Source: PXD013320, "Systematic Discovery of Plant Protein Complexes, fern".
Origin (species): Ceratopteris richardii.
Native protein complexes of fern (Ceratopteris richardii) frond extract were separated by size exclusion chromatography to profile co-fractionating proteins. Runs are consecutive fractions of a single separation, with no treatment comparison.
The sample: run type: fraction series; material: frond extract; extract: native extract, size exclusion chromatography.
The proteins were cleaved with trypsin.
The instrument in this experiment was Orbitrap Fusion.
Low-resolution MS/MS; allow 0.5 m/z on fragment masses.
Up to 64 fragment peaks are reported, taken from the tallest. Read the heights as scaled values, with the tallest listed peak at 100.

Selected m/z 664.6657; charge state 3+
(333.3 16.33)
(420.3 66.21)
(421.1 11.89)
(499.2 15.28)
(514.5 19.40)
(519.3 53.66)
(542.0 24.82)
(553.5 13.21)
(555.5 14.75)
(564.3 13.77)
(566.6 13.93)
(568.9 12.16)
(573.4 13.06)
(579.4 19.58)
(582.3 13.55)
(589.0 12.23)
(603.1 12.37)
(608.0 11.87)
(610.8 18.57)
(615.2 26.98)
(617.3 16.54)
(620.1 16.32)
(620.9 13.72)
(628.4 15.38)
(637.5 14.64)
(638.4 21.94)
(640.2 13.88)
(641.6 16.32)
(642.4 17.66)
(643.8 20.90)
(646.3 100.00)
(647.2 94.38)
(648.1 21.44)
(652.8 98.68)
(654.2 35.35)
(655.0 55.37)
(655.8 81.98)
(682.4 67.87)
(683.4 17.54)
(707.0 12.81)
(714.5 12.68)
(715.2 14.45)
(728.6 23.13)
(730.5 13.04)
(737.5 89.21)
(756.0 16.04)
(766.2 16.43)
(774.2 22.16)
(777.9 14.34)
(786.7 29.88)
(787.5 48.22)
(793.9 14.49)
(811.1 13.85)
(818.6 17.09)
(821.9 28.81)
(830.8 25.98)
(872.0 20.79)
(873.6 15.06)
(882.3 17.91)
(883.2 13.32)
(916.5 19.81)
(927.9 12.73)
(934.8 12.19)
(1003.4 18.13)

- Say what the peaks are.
  333.3 y3; 420.3 y4; 421.1 y4+i; 519.3 y5; 582.3 b11^2; 655.8 b12^2; 682.4 y6; 683.4 y6+i; 707.0 y13^2; 737.5 b13^2; 830.8 b15^2; 916.5 y8; 1003.4 y9

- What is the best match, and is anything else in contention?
  DITLHPNPTSSFYVSTGR
How sure: very strong, 99%

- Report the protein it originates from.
  MACPF domain-containing protein (KP509_30G052100, A0A8T2R2C8), residues 81 to 98.

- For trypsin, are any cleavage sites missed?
  The peptide contains none.

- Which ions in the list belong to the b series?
  b11, b12, b13 and b15.